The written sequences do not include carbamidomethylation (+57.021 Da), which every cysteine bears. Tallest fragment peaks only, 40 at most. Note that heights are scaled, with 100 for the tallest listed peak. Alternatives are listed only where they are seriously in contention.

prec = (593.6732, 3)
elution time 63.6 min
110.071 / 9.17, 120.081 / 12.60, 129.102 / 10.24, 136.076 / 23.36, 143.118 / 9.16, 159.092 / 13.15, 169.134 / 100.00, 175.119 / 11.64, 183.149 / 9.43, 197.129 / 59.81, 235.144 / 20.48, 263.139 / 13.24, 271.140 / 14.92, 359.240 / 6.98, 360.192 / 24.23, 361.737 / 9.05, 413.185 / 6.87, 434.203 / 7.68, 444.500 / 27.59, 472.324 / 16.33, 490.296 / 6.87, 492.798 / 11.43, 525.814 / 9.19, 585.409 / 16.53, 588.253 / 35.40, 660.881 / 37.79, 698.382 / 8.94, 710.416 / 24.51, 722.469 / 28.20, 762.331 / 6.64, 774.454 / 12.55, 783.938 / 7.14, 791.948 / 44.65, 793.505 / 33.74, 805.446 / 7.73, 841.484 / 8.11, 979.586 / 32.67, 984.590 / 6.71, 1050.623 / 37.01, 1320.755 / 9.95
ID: PVYVGNVAWAHILALR (0.99)
Mods: none | Elemental formula: C85H131N23O19 | Precursor mass error: -0.8 ppm | Measured neutral mass: 1777.998 Da | Order taken from the database: G5-V7, A14-L15
Fragment ions:
175.119,y_1
359.240,y_3
472.324,y_4
585.409,y_5
722.469,y_6
361.737,y_6(2+)
793.505,y_7
979.586,y_8
490.296,y_8(2+)
1050.623,y_9
525.814,y_9(2+)
1320.755,y_12
660.881,y_12(2+)
710.416,y_13(2+)
791.948,y_14(2+)
841.484,y_15(2+)
197.129,b_2
360.192,b_3
169.134,a_2
235.144,int(VY-CO)
263.139,int(VY)
271.140,int(VGN)
434.203,int(YVGN)
110.071,H immonium
136.076,Y immonium
159.092,W immonium

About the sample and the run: Species: Homo sapiens. The sample: clinical group: histologically normal; time: adult; material: adrenal gland; extract: SDS-PAGE gel protein fractionation; method: gel fractionation, LTQ Orbitrap Velos; fraction: 10. Method used for fragmentation: HCD.